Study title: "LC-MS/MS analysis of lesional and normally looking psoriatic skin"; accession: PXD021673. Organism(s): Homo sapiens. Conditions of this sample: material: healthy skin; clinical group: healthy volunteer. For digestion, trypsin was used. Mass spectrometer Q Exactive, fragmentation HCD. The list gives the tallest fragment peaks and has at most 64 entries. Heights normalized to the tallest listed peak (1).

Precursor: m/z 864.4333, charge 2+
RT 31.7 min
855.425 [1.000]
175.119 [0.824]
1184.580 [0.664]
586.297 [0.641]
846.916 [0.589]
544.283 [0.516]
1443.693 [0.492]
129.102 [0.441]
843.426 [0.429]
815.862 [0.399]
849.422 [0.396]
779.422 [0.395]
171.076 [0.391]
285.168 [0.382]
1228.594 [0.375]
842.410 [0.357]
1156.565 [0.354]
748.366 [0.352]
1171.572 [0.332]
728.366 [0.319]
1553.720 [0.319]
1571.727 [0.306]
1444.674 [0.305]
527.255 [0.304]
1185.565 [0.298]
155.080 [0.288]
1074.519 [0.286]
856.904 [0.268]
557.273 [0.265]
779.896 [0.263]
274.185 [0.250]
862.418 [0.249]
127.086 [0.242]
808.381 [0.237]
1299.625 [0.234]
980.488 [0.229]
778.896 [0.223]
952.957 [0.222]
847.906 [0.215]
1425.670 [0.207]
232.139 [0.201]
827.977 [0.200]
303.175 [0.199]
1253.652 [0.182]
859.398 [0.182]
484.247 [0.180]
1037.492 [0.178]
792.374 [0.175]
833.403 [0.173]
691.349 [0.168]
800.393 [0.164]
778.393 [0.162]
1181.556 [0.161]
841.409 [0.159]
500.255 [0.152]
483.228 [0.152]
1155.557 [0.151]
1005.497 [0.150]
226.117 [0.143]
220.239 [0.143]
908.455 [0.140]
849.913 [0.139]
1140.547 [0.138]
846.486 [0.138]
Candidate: GARGSAGPPGATGFP[Oxidation]GAAGR (confidence 0.70)
Interpreted peaks:
175.119 → y1
232.139 → y2
303.175 → y3
544.283 → y6
691.349 → y7
748.366 → y8
849.422 → y9
1074.519 → y12
1171.572 → y13
586.297 → y13++
1228.594 → y14
1299.625 → y15
1443.693 → y17
800.393 → y18++
285.168 → b3
500.255 → b6
557.273 → b7
980.488 → b12
1037.492 → b13
1184.580 → b14
1425.670 → b17
1553.720 → b19
527.255 → y6-NH3
483.228 → b6-NH3
862.418 → b11-NH3
855.425 → p-H2O++
127.086 → internal GP-CO
155.080 → internal GP
171.076 → internal P[Oxidation]G
226.117 → internal AGP